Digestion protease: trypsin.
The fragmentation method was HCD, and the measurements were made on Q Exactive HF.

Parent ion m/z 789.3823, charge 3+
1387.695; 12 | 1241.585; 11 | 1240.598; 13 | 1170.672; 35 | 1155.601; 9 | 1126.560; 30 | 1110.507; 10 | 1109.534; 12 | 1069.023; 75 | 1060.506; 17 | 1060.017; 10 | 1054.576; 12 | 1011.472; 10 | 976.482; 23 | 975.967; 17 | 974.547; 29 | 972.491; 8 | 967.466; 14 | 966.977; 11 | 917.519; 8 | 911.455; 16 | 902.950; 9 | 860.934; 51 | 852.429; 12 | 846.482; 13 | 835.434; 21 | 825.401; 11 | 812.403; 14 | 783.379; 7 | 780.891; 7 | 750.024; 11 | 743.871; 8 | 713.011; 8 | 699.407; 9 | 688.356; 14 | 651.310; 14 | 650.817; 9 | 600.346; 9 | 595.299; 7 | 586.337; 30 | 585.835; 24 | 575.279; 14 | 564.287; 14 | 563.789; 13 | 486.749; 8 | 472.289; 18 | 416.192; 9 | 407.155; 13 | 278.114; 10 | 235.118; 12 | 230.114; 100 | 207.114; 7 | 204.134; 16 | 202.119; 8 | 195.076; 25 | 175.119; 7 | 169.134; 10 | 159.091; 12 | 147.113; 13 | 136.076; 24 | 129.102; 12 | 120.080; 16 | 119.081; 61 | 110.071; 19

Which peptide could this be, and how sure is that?
* TQWETPHVFNPGHFLNQEGK (0.99)

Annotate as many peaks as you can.
230.114 = b2 | 1069.023 = y18++ | 860.934 = y15++ | 1126.560 = y10 | 835.434 = y7 | 110.071 = imm. H | 1060.506 = y18-NH3++ | 975.967 = y17++ | 204.134 = y2 | 911.455 = y16++ | 120.080 = imm. F | 967.466 = y17-NH3++ | 575.279 = y5 | 812.403 = y14++ | 688.356 = y6 | 564.287 = y10++ M+1 | 563.789 = y10++ | 147.113 = y1 | 1240.598 = b10 | 159.091 = imm. W | 1387.695 = y12 | 129.102 = y1-H2O | 1109.534 = y10-NH3 | 235.118 = int. PH | 852.429 = y15-NH3++ | 966.977 = y17-H2O++ | 1110.507 = b19++ | 1060.017 = y18-H2O++ | 902.950 = y16-NH3++ | 416.192 = b3 | 486.749 = y8++ | 972.491 = y8 | 713.011 = y18+++ | 202.119 = a2 | 743.871 = y13++ | 783.379 = prec-H2O+++ | 595.299 = int. PHVFN